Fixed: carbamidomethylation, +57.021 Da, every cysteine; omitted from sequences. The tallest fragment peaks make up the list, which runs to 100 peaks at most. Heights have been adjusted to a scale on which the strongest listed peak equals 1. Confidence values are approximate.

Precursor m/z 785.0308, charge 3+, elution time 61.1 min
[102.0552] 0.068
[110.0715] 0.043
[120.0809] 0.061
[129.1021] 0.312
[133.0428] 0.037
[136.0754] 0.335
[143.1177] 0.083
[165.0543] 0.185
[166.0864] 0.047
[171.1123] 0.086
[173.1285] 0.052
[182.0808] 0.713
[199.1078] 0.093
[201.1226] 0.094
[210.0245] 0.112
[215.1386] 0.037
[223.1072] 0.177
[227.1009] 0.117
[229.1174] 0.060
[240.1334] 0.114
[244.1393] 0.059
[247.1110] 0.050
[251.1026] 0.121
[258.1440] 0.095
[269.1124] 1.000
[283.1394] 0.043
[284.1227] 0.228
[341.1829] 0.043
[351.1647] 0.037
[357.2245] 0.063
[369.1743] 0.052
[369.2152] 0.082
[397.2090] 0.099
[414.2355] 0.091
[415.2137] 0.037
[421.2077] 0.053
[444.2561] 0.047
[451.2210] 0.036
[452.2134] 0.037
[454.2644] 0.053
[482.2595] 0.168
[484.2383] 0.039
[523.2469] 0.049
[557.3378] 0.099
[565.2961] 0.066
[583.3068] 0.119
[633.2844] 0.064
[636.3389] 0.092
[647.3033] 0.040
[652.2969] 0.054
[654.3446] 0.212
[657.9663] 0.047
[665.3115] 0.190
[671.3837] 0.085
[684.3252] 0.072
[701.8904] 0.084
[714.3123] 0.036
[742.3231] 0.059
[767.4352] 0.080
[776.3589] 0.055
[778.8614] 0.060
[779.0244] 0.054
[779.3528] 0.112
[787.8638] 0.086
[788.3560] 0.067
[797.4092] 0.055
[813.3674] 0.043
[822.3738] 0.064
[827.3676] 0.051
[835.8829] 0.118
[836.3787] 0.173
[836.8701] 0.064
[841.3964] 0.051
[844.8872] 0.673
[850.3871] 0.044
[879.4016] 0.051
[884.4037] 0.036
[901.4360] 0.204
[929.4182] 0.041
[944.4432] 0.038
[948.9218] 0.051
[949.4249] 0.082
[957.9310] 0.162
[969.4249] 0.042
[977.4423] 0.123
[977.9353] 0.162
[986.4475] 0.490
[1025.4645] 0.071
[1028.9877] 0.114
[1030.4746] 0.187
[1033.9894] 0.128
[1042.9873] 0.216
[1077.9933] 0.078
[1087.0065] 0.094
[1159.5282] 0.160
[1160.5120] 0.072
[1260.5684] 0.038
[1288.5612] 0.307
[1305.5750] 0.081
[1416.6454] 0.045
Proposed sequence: SRISLNDDEEEKGTNPEGLSY
Confidence in the match: confident, 99%
Mods: none
Theoretical neutral mass: 2352.0717 Da
Mass error: -0.5 ppm
Intensity explained: 67%
Protein: Adhesion G protein-coupled receptor B3 (ADGRB3, O60242)
Location: 1217-1237
Taxon: Homo sapiens
Stretches of unproven order: S1-R2, G13-T14, P16-E17
Annotation: y2 269.11, y1 182.08, b15 2+ 844.89, b18 2+ 986.45, imm Y 136.08, b11 1288.56, PEG internal 284.12, b19 2+ 1042.99, b8 901.44, y6 665.31, b9 1030.47, b15-NH3 2+ 836.38, b18-NH3 2+ 977.94, b17 2+ 957.93, b10 1159.53, b19-H2O 2+ 1033.99, b18-H2O 2+ 977.44, y2-H2O 251.10, b15-H2O 2+ 835.88, PE internal 227.10, EK-H2O internal 240.13, y7 779.35, PEGL internal 397.21, b5 557.34, EK internal 258.14, IS internal 201.12, PE-CO internal 199.11, b14 2+ 787.86, GL internal 171.11, b6 671.38, GL-CO internal 143.12, b17-NH3 2+ 949.42, y12-H2O 1305.58, b20-NH3 2+ 1077.99, imm E 102.06, b3 357.22, b14-H2O 2+ 778.86, b2 244.14, precursor-H2O 3+ 779.02, y4-H2O 421.21, IS-CO internal 173.13, b17-H2O 2+ 948.92, b4 444.26, b12 1416.65, y6-H2O 647.30, PEGLS internal 484.24, a11 1260.57, b8 2+ 451.22, b8-NH3 884.40

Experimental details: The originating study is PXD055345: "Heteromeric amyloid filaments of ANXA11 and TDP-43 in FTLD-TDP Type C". The sample was sourced from Homo sapiens. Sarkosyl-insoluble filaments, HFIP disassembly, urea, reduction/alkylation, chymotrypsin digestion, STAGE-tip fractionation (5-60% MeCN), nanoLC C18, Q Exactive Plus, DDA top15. Conditions of this sample: material: prefrontal cortex, sarkosyl-insoluble filament extract; clinical group: FTLD-TDP type C; extract: sarkosyl-insoluble, chymotrypsin digest; fraction: 1. Proteolytic enzyme: chymotrypsin. The measurements used Q Exactive Plus as the mass spectrometer and HCD for fragmentation.